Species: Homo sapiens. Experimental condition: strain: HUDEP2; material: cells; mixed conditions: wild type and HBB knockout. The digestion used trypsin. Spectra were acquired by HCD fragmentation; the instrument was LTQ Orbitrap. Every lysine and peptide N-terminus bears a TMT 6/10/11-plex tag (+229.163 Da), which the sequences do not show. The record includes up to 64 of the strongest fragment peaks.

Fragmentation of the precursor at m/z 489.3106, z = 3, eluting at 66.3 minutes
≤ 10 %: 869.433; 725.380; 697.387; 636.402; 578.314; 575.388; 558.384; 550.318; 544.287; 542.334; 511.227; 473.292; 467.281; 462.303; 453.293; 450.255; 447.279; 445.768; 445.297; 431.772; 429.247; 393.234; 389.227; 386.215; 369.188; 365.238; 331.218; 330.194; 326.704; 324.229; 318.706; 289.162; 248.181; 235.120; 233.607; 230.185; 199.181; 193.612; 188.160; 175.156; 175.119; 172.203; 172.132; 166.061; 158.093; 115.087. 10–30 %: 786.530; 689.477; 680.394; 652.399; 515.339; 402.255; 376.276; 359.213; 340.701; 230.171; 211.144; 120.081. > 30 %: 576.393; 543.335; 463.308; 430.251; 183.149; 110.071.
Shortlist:
- EAIHPLLSK 0.99
Mods: only the fixed ones
Chemical formula: C62[13C]8H118N14[15N]2O17
Precursor error: +2.0 ppm
Intensity explained: 86%
Protein: Cap-specific mRNA (nucleoside-2'-O-)-methyltransferase 2 (CMTR2, Q8IYT2)
Neutral mass: 1464.910 Da
Order not fixed by the main ion series: none
Annotation: 110.071 [H immonium]; 183.149 [internal-PL-CO]; 211.144 [internal-PL]; 230.171 [whole tag]; 235.120 [internal-HP]; 324.229 [internal-PLL]; 331.218 [a1]; 340.701 [b4++]; 359.213 [b1]; 376.276 [y1]; 389.227 [b5++]; 402.255 [a2]; 430.251 [b2]; 445.297 [y2-H2O]; 445.768 [b6++]; 453.293 [y6-H2O++]; 463.308 [y2]; 515.339 [a3]; 543.335 [b3]; 558.384 [y3-H2O]; 576.393 [y3]; 652.399 [a4]; 680.394 [b4]; 689.477 [y4]; 786.530 [y5]